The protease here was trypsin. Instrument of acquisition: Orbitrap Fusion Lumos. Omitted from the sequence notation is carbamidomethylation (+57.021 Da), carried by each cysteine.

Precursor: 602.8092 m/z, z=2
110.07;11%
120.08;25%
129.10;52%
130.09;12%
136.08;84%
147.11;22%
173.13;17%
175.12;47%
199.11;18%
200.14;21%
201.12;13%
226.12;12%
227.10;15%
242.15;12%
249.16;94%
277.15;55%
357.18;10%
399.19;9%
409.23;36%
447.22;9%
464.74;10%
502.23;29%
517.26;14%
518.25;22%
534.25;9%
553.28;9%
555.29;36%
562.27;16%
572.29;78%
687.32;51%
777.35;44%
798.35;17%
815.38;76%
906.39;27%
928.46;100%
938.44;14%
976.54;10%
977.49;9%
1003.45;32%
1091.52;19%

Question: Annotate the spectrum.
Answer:
| m/z | ion |
|---|---|
| 175.12 | y1 +R |
| 409.23 | y3 +PH |
| 572.29 | y4 +Y |
| 687.32 | y5 +D |
| 815.38 | y6 +Q |
| 928.46 | y7 +L |
| 464.74 | y7²⁺ |
| 1091.52 | y8 +Y |
| 277.15 | b2 +LY |
| 798.35 | y6-NH3 |
| 399.19 | y6-H2O²⁺ |
| 249.16 | a2 |
| 242.15 | internal LQ |
| 357.18 | internal LQD |
| 110.07 | immonium H |
| 136.08 | immonium Y |

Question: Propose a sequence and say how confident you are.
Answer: LYLQDYPHR, firm, 99%

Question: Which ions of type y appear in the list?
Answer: y1, y3, y4, y5, y6, y7 and y8.

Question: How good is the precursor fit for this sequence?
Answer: The m/z calculates to 602.8091, so the error is +0.2 ppm.